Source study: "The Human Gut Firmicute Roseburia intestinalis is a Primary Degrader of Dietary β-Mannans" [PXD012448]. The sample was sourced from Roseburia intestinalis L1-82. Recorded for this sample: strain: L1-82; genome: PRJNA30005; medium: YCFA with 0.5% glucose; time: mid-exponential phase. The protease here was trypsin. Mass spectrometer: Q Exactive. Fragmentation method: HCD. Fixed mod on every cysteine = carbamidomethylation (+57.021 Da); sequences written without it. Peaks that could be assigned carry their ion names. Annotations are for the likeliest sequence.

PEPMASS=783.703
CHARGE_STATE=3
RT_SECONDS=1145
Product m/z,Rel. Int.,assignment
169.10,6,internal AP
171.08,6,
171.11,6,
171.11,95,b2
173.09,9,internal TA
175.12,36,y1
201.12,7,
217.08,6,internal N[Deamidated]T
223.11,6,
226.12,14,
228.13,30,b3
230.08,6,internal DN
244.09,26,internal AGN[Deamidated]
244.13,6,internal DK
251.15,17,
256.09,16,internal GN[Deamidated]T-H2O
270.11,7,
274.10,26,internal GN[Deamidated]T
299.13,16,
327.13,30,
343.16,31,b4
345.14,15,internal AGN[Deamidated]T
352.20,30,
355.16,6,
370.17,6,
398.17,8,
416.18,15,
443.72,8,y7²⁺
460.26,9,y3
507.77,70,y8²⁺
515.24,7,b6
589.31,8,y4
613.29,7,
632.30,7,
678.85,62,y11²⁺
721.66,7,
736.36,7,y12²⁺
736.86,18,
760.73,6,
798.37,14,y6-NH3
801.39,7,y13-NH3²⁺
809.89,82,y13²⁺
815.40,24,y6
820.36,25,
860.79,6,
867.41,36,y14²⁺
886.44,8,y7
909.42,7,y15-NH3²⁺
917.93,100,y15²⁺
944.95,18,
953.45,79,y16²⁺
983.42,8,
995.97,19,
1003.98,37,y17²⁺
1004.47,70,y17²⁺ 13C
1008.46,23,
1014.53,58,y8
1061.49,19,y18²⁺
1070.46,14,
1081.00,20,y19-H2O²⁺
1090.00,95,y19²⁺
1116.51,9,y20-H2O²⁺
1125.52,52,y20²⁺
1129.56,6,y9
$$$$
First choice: VAGN[Deamidated]TATDFDNIDKAPEERER [near certain, 99%]
Molecular formula: C97H153N29O39
Backbone bonds with an ion: 17 of 20
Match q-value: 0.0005
Residues the ladder does not order: N11-I12, P16-E17, R19-E20